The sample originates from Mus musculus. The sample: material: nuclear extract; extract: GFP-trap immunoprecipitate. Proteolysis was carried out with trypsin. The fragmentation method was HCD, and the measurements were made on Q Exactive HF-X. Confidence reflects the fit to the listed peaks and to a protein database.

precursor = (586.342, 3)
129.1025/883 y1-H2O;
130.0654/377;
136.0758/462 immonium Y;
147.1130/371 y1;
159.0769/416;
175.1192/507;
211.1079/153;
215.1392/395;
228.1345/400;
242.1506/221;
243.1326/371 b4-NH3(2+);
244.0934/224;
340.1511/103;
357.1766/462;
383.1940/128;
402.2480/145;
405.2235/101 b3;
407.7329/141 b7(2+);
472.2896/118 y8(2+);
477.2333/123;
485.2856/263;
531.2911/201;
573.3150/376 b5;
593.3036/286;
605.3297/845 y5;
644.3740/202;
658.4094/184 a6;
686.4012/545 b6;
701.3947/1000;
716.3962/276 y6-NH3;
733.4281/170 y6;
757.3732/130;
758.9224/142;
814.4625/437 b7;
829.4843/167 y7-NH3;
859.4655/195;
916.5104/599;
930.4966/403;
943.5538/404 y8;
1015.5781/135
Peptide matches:
1. TFRPAIQPLKPPTYK, probability 99%
Mods: none
Molecular formula: C84H133N21O20
Cleavages seen: 7 of 14
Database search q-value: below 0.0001
From protein: Small ribosomal subunit protein mS22 (Mrps22, Q9CXW2)
Protein positions: 89-103
Protein's organism: Mus musculus
Precursor neutral mass: 1756.004 Da
Likely also present: LEASQLEGVAR (2+, m/z 586.82): 175.1192 = y1; 402.2480 = y4; 531.2911 = y5; 644.3740 = y6; 859.4655 = y8; 930.4966 = y9